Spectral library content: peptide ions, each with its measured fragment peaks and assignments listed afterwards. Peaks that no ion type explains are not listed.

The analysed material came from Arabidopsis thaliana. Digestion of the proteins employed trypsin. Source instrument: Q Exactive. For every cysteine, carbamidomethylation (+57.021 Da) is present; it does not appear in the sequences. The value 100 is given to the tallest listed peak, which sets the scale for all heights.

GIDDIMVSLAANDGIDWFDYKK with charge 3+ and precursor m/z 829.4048
> [486.256, 11] "a5"
> [514.255, 8] "b5"
> [553.301, 8] "y4"
> [645.295, 4] "b6"
> [700.366, 13] "y5"
> [736.353, 8] "y12^2+"
> [771.868, 14] "y13^2+"
> [871.926, 27] "y15^2+"
> [886.451, 30] "y6"
> [921.462, 23] "y16^2+"
> [986.981, 26] "y17^2+"
> [1001.474, 30] "y7"
> [1171.587, 57] "y9"
> [1286.604, 40] "y10"
> [1400.654, 74] "y11"
> [1471.693, 100] "y12"
> [1542.729, 96] "y13"
> [1655.815, 25] "y14"
> [1742.845, 57] "y15"
Confidence in the match: 0.99

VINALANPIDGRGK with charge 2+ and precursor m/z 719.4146
> [398.237, 53] "b4"
> [417.255, 48] "y4"
> [742.419, 87] "y7"
> [856.463, 61] "y8"
> [927.497, 100] "y9"
> [1111.628, 40] "y11"
> [1225.654, 60] "y12"
Confidence in the match: 0.99

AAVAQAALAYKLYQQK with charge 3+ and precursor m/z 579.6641
> [299.172, 5] "int(VAQ)"
> [403.232, 7] "y3"
> [521.292, 13] "y8^2+"
> [566.298, 22] "y4"
> [577.836, 18] "y9^2+"
> [613.353, 28] "y10^2+"
> [648.871, 55] "y11^2+"
> [679.382, 26] "y5"
> [712.897, 44] "y12^2+"
> [739.909, 12] "y13-17^2+"
> [748.421, 100] "y13^2+"
> [789.444, 6] "y14-17^2+"
> [797.955, 34] "y14^2+"
> [807.479, 25] "y6"
> [833.478, 5] "y15^2+"
> [970.539, 64] "y7"
> [1041.578, 87] "y8"
> [1137.643, 6] "y9-17"
> [1154.666, 53] "y9"
> [1225.702, 49] "y10"
> [1296.737, 61] "y11"
Confidence in the match: 0.99